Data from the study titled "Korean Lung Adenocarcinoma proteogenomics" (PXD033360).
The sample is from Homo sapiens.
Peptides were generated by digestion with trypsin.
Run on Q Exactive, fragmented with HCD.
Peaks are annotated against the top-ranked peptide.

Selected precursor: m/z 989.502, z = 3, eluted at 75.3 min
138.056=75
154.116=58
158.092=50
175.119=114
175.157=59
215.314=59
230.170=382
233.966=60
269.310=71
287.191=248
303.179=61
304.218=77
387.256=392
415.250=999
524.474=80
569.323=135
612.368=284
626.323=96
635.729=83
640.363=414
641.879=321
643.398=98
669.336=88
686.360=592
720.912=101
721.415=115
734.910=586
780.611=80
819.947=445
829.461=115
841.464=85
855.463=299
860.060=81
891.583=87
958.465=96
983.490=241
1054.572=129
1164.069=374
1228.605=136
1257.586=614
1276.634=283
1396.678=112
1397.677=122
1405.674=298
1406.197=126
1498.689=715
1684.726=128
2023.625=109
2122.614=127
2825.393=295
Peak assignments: none made
Peptide: unassigned